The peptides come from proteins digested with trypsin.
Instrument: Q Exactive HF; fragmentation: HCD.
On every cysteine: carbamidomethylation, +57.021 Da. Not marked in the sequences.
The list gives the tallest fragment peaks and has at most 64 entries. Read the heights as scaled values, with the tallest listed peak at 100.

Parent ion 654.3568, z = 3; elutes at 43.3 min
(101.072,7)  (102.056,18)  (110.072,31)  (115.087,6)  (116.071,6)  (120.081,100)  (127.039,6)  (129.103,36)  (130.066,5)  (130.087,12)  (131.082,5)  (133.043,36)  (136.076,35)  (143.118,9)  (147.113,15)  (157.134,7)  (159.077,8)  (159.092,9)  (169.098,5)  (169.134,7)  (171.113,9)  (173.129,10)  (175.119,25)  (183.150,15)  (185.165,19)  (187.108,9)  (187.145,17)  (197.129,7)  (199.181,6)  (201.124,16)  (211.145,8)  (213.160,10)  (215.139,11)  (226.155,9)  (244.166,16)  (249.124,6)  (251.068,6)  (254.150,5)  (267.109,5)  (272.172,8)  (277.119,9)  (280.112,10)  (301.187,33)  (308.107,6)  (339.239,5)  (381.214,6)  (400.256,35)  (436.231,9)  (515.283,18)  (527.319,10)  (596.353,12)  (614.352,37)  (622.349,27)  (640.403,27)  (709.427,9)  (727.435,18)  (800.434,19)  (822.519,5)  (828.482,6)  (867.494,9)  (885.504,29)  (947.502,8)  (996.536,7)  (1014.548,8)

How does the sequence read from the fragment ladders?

Charge 3+ and m/z 654.3568 put the neutral mass of the precursor at 1960.049 Da.

y ladder, read from the C-terminal end, beginning with water plus a proton (19.018):
y1 147.113: +128.095 = K
y2 244.166: +97.053 = P
y3 301.187: +57.021 = G
y4 400.256: +99.069 = V
y5 515.283: +115.027 = D
y6 614.352: +99.069 = V
y7 727.435: +113.083 = L/I
y8 828.482: +101.047 = T
y9 885.504: +57.022 = G
y10 1014.548: +129.044 = E
What remains between the final y ion and the whole peptide (MH+)? 946.51 = a stretch that the mass alone does not identify

b ladder from the N-terminus, baseline proton = 1.007:
b2 226.155: +225.148 = maybe K + P; order not shown
b3 339.239: +113.084 = L/I
b5 527.319: +188.080 = maybe G + M, or S + T; order not shown
b6 640.403: +113.084 = L/I
b7 800.434: +160.031 = C(+57.02)
b8 947.502: +147.068 = F

That gives (225.148 Da)L(188.080 Da)LCFEGTLVDVGPK; these steps do not settle the rest. L = Leu or Ile.

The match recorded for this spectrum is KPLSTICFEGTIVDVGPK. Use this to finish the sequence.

225.148: KP, 225.148 by calculation
188.080: ST, 188.080 by calculation
Calculated mass 1960.034 Da; observed 1960.049 Da.

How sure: 99%
Interpreted peaks: imm. E 102.056 | imm. F 120.081 | y1-H2O 129.103 | y1-NH3 130.087 | internal GT-CO 131.082 | imm. C(cam) 133.043 | y1 147.113 | internal GT 159.077 | internal LS-CO 173.129 | internal PL-CO 183.150 | internal IV-CO 185.165 | internal TI-CO 187.145 | internal TI-H2O 197.129 | internal LS 201.124 | internal PL 211.145 | internal IV 213.160 | internal TI 215.139 | b2 226.155 | y2 244.166 | internal FE-CO 249.124 | internal VGP 254.150 | internal FE 277.119 | internal CF-CO 280.112 | y3 301.187 | internal CF 308.107 | b3 339.239 | y4 400.256 | y5 515.283 | b5 527.319 | y6 614.352 | b6 640.403 | y7-H2O 709.427 | y7 727.435 | b7 800.434 | y8 828.482 | y9-H2O 867.494 | y9 885.504 | b8 947.502 | y10-H2O 996.536 | y10 1014.548